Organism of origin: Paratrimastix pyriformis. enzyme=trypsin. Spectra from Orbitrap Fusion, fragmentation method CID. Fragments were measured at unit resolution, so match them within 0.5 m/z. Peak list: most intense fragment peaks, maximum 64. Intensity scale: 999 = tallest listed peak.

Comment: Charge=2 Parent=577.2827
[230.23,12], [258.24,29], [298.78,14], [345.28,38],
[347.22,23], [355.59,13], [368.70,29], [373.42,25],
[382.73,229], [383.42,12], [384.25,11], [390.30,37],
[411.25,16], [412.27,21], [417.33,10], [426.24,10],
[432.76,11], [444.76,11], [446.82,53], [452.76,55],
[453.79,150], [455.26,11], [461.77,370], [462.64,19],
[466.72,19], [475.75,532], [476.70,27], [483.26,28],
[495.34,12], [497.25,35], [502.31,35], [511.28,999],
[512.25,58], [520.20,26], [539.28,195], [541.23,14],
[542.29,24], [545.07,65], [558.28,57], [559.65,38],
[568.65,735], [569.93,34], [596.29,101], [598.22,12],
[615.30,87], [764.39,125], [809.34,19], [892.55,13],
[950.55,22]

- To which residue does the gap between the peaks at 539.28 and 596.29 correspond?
  The match is glycine (G): gap 57.01, residue mass 57.02.

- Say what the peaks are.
  390.30 → y3 +WAN
558.28 → y5 +PA
615.30 → y6 +G
345.28 → b1 +[TMT6plex]-D
539.28 → b3 +GH
596.29 → b4 +G
347.22 → b5^2 +P
764.39 → b6 +A
382.73 → b6^2
950.55 → b7 +W
475.75 → b7^2
511.28 → a3
568.65 → precursor-H2O^2

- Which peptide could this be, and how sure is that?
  {"[TMT6plex]-DGHGPAWAN": "secure"}

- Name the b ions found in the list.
  b1, b3, b4, b5, b6 and b7.

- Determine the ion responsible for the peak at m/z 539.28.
  mz=539.28; ion=b3; description=the first 3 residues (DGH), charge 1+

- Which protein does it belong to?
  pyruvate dehydrogenase (NADP(+)) (B0F472), residues 864 to 872 (not unique: other genes encoding it, 1).

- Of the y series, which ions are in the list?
  y3, y5 and y6.